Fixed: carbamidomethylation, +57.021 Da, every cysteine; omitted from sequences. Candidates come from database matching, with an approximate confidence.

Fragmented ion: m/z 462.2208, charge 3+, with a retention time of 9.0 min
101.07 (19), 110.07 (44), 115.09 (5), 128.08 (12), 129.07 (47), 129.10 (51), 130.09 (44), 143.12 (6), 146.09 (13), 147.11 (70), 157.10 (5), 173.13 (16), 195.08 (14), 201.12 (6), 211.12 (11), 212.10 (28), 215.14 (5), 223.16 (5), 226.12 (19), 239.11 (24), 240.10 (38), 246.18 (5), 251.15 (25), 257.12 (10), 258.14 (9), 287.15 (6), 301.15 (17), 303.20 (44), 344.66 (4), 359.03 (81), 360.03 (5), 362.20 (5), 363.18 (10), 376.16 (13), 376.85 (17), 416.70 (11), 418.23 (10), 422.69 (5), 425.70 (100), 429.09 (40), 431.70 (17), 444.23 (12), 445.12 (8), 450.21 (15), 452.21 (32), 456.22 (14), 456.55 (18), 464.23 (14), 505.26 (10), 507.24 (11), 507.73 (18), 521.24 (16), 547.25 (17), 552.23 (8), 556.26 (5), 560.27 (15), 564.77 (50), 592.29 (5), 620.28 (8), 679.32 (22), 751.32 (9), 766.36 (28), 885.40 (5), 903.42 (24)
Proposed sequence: QQPQHSSSSN[Deamidated]GVK
Probability correct: 99%
Modifications: deamidation on N10; Formula: C55H89N19O23; Precursor error: +1.9 ppm; From protein: Myelin expression factor 2 (MYEF2, Q9P2K5); Residues: 41-53
Ions assigned: {"101.07": "a1", "110.07": "imm(H)", "129.10": "y1-H2O", "130.09": "y1-NH3", "147.11": "y1", "157.10": "int GV", "226.12": "int QP", "239.11": "b2-H2O", "240.10": "b2-NH3", "246.18": "y2", "257.12": "b2", "301.15": "b5-H2O^2", "303.20": "y3", "344.66": "b6-H2O^2", "363.18": "int PQH", "376.85": "y11^3", "418.23": "y4", "431.70": "b8-H2O^2", "450.21": "int PQHS", "452.21": "y9^2", "456.22": "precursor-H2O^3", "456.55": "precursor-NH3^3", "464.23": "b4-H2O", "505.26": "y5", "507.24": "y10-H2O^2", "507.73": "y10-NH3^2", "556.26": "y11-NH3^2", "564.77": "y11^2", "592.29": "y6", "620.28": "y12-NH3^2", "679.32": "y7", "766.36": "y8", "885.40": "y9-H2O", "903.42": "y9"}

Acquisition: The sample was taken from Homo sapiens. Sample conditions: material: colorectal tissue, microdissected cells (FFPE); clinical group: cancer. The proteins underwent trypsin digestion. The peptide ions were fragmented by HCD.